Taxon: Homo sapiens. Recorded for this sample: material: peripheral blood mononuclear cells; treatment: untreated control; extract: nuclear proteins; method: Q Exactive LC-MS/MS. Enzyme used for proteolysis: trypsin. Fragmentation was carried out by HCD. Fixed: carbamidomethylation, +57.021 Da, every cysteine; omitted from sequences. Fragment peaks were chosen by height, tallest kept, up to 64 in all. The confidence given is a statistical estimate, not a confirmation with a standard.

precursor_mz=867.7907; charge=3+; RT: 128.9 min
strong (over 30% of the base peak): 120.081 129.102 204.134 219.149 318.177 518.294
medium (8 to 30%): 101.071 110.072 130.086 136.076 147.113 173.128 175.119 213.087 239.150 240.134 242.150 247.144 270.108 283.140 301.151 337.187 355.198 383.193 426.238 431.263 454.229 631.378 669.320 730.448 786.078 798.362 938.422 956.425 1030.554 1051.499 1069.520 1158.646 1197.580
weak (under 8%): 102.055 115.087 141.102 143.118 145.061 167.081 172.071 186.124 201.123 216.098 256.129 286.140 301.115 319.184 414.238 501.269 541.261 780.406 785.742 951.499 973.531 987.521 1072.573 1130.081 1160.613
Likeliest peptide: VFPN(+0.98)GLASQEGTIQKGNEVLSINGK, probability 80%; else VFPNGLASQ(+0.98)EGTIQKGNEVLSINGK, probability 5%; else VFPNGLASQEGTIQ(+0.98)KGNEVLSINGK, probability 5%
The site of the modification is ambiguous.
Source protein: Pro-interleukin-16 (IL16, Q14005) | Location: 1144-1168 | Species: Homo sapiens | Precursor neutral mass: 2600.350 Da
Fragment assignments (first sequence): immonium F = 120.081; y(1)-H2O = 129.102; a(2) = 219.149; y(3) = 318.177; y(2) = 204.134; y(5) = 518.294; y(3)-NH3 = 301.151; y(10) = 1030.554; y(6) = 631.378; int(PN(+0.98)G) = 270.108; y(1) = 147.113; int(PN(+0.98)) = 213.087; int(PN(+0.98)GLA) = 454.229; immonium Q = 101.071; b(2) = 247.144; y(4) = 431.263; int(PN(+0.98)GL) = 383.193; y(23)+++ iso1 = 786.078; y(1)-NH3 = 130.086; y(7) = 730.448; y(11) = 1158.646; int(IQ) = 242.150; int(LS-CO) = 173.128; y(2)-H2O = 186.124; int(PN(+0.98)GLAS) = 541.261; int(LS) = 201.123; int(SQ) = 216.098; y(23)+++ = 785.742; y(5)-NH3 = 501.269; int(GNE) = 301.115; immonium E = 102.055; y(18)++ = 951.499; y(9) = 973.531; int(GN) = 172.071; int(N(+0.98)GL) = 286.140; y(4)-NH3 = 414.238